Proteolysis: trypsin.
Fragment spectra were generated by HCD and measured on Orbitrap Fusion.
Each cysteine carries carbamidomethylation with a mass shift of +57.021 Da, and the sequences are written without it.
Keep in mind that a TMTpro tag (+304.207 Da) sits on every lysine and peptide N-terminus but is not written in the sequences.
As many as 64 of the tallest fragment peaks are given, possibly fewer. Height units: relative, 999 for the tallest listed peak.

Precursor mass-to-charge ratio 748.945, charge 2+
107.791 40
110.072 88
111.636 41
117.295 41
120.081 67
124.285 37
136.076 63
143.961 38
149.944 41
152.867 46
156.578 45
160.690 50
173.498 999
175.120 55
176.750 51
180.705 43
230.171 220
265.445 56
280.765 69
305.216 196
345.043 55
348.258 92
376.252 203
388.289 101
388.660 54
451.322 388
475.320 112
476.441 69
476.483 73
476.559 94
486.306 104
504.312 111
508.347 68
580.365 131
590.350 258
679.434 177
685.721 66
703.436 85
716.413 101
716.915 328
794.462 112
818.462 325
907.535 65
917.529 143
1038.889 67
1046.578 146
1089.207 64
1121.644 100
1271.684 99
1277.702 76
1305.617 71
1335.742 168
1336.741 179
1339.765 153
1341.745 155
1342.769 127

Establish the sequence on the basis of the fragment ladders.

The precursor's neutral mass is 1495.875 Da, given m/z 748.945 and charge 2+.

The y series goes from the C-terminus, and its starting value is water plus a proton (19.018):
y1 451.322: +432.304 = K(+304.21)
y2 580.365: +129.043 = E
y3 679.434: +99.069 = V
y4 794.462: +115.028 = D
y? 1121.644: +327.182 = a gap that this step does not resolve
From: last y ion; to: whole peptide (MH+); difference: 375.24 = A with the terminal +304.21

Stepping through the b ions from the N-terminus, beginning from a proton (1.007):
b1 376.252: +375.245 = A with the terminal +304.21
b2 475.320: +99.068 = V
b3 590.350: +115.030 = D
b4 703.436: +113.086 = L/I
b5 818.462: +115.026 = D
b6 917.529: +99.067 = V
b7 1046.578: +129.049 = E
From the end of the b ladder to the whole peptide (MH+, less water): 432.29 = K(+304.21)

matched_peptide = AVDIDVEK; calculated_mass = 1495.874 Da. The mass differences alone cannot distinguish L from I.

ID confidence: secure
Peak identities:
- 451.322: y1
- 818.462: b5
- 590.350: b3
- 376.252: b1
- 305.216: tag ion
- 679.434: y3
- 1046.578: b7
- 917.529: b6
- 580.365: y2
- 475.320: b2
- 794.462: y4
- 1121.644: y7
- 348.258: a1
- 703.436: b4